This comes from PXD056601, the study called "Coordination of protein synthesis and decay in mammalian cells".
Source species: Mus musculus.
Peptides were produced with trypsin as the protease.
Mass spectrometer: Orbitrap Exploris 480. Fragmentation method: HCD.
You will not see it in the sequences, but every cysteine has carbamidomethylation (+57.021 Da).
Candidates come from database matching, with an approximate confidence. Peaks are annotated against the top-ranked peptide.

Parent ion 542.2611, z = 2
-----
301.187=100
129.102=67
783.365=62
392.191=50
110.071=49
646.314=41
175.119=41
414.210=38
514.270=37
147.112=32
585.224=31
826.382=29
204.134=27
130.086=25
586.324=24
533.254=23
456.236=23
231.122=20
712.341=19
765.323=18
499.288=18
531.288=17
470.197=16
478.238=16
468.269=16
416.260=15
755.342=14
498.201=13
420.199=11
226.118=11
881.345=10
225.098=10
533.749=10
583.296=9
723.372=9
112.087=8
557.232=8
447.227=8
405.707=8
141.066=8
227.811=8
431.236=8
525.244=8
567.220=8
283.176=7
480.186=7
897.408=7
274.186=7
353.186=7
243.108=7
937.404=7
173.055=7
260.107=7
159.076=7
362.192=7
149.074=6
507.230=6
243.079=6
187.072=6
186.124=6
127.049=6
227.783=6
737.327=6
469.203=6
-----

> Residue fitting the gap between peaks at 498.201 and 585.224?
gap=87.023; residue=serine (S); residue mass=87.032

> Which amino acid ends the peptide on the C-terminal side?
That is lysine (K).

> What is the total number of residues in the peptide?
It contains 11 residues.

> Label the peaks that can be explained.
y1 +K 147.11; y2 +G 204.13; y3 +P 301.19; y5 +PT 499.29; y6 +S 586.32; y7 +H 723.37; y7++ 362.19; y8++ +S 405.71; y9++ +T 456.24; b2 +GD 173.06; b5 +TSH 498.20; b6 +S 585.22; b10 937.40; b10++ 469.20; y1-H2O 129.10; y1-NH3 130.09; y2-H2O 186.12; y3-H2O 283.18; y7-H2O++ 353.19; y9-H2O++ 447.23; b5-H2O 480.19; b6-H2O 567.22; b8-H2O 765.32; a5 470.20; a6 557.23; parent-H2O++ 533.25; parent-NH3++ 533.75; int. SH 225.10; imm H 110.07

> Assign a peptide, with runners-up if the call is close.
#1 GDTSHSPTPGK (fairly high, 90%)

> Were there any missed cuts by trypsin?
No.

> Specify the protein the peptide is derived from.
CTTNBP2 N-terminal-like protein (Cttnbp2nl, Q99LJ0), residues 543 to 553.